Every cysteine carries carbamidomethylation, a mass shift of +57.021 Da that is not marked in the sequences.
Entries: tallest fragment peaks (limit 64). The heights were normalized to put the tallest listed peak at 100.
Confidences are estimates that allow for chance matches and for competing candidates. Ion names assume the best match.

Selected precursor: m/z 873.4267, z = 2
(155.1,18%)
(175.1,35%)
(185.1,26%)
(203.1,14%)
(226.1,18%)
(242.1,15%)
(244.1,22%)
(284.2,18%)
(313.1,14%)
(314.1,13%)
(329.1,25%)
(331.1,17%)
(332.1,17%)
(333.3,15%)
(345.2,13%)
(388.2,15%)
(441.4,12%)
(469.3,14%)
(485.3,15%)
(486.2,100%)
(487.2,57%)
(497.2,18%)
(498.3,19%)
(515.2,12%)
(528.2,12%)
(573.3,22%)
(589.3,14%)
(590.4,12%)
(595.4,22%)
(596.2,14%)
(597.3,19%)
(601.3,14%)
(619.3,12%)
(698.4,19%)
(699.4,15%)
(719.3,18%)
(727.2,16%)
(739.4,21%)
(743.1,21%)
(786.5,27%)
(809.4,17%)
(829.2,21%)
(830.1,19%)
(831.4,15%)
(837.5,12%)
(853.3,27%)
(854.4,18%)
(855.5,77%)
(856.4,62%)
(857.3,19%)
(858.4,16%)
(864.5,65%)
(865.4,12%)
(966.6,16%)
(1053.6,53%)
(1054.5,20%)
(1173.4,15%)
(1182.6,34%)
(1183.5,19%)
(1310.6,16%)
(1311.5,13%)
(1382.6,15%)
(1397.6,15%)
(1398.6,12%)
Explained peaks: 155.1: y1 +K[Label:13C(6)15N(2)]; 242.1: y2 +S; 329.1: y3 +S; 573.3: y5 +PF; 739.4: y6 +R[Label:13C(6)15N(4)]; 853.3: y7 +N; 966.6: y8 +L; 1053.6: y9 +S; 1182.6: y10 +E; 1310.6: y11 +Q; 1397.6: y12 +S; 743.1: y13^2 +S; 786.5: y14^2 +S; 175.1: b2 +SS; 1173.4: b11; 244.1: b3-H2O; 331.1: b4-H2O; 864.5: precursor-H2O^2; 854.4: y7 13C; 1054.5: y9 13C; 1183.5: y10 13C; 1311.5: y11 13C; 1398.6: y12 13C
Best match: SSSSSQESLNR[Label:13C(6)15N(4)]PFSSK[Label:13C(6)15N(2)], probability 99%
Modified residues: a heavy SILAC label on R11 and a heavy SILAC label on K16 | Theoretical neutral mass: 1744.8347 Da | Share of listed intensity explained: 38% | Source protein: CLIP-associating protein 2 (CLASP2, O75122) | Position in protein: 323-338 | Neutral mass: 1744.839 Da

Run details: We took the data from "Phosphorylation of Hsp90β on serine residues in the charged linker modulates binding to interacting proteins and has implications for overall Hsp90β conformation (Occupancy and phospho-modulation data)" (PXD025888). The sample under study is from Homo sapiens. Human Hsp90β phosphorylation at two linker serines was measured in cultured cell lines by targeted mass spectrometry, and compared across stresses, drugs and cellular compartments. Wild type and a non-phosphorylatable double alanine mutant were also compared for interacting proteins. Instrument of acquisition: Orbitrap Fusion. Expect fragment mass errors of up to 0.5 m/z.